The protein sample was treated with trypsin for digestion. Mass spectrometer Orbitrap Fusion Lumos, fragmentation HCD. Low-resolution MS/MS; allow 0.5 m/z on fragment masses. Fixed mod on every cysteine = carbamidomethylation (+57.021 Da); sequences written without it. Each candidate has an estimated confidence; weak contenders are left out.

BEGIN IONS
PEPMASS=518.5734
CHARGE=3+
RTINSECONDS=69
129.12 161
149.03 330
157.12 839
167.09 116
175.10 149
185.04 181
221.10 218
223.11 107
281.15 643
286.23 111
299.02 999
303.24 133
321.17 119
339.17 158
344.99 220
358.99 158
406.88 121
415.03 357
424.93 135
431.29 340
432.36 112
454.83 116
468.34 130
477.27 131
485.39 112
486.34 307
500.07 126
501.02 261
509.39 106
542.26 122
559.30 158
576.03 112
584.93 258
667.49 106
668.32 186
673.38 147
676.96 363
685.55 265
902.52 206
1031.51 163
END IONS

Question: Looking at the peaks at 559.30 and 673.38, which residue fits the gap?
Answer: A gap of 114.08 fits asparagine (N), residue mass 114.04.

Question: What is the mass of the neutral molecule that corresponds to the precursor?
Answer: That works out to 1552.698 Da: (m/z − 1.00728) × 3.

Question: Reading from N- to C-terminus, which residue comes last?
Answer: The residue is arginine (R).

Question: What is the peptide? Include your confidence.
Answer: ALSNHENDNQQQR (99%)

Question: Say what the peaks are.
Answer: y1-H2O or a2 = 157.12, b2-H2O = 167.09, y1 = 175.10, b2 = 185.04, y2-NH3 = 286.23, y2 = 303.24, y3 = 431.29, y3 iso1 = 432.36, y4-NH3 = 542.26, y4 = 559.30, y9-H2O^2+ = 576.03, y9^2+ = 584.93, y5 = 673.38, y11^2+ = 685.55, y7 = 902.52, y8 = 1031.51